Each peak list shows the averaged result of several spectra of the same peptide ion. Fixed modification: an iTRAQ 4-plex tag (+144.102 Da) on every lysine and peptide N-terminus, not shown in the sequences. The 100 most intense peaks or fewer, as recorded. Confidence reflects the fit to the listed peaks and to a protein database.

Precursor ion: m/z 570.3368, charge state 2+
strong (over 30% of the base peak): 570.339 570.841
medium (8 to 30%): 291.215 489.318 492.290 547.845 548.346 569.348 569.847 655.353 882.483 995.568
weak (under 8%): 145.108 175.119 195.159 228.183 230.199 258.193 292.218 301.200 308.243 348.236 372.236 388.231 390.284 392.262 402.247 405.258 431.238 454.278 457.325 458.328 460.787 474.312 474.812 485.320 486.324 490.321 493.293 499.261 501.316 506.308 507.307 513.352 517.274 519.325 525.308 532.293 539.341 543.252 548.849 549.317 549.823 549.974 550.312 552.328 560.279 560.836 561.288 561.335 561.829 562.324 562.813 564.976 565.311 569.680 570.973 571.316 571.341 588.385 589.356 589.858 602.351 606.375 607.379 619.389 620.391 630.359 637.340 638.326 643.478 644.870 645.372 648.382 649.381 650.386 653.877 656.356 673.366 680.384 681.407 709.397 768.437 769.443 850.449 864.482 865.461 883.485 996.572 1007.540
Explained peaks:
570.339,precursor++
570.841,precursor++ 13C
655.353,y_4
492.290,y_3
291.215,y_1
882.483,y_6
485.320,b_3
656.356,y_4 13C
457.325,a_3
571.341,precursor++ 13C2
561.829,precursor-NH3++
372.236,b_2
145.108,tag ion
561.335,precursor-H2O++
405.258,y_2
768.437,y_5
388.231,y_2-NH3
562.324,precursor-NH3++ 13C
648.382,b_4
883.485,y_6 13C
649.381,b_4 13C
493.293,y_3 13C
769.443,y_5 13C
620.391,a_4
486.324,b_3 13C
458.328,a_3 13C
865.461,y_6-NH3
637.340,y_4-H2O
638.326,y_4-NH3
650.386,b_4 13C2
292.218,y_1 13C
258.193,b_1
230.199,a_1
Putative peptide: INLYSNK [firm, 99%]
Modifications: only the fixed ones
Calculated mass: 1138.6590 Da
Bonds covered: 6 of 6
Order taken from the database: none

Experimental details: The specimen is from Plasmodium falciparum. Which fragmentation method? HCD.